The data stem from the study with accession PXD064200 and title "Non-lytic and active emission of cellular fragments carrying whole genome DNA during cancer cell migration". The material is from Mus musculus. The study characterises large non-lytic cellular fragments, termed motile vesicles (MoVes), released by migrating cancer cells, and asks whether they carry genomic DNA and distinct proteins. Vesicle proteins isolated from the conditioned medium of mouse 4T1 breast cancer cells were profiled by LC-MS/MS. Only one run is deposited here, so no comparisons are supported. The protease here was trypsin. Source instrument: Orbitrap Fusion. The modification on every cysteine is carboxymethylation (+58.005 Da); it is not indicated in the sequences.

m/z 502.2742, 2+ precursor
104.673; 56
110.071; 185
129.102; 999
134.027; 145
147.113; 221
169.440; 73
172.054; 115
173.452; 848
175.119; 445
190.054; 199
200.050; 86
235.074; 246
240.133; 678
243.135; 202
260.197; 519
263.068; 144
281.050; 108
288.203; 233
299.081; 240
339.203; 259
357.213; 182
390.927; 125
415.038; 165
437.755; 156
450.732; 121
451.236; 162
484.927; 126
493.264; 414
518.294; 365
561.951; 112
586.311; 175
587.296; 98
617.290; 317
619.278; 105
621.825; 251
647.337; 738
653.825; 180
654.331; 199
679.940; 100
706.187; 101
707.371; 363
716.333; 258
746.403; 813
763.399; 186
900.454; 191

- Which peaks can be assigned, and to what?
  y1	175.119
y2	288.203
y4	518.294
y5	647.337
y6	746.403
y7++	437.755
b3	357.213
b5	587.296
b2-H2O	240.133
b3-H2O	339.203
p-H2O++	493.264

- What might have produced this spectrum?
  EKVETELR [firm]

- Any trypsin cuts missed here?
  The missed-cleavage count is 1, with no cut after K2.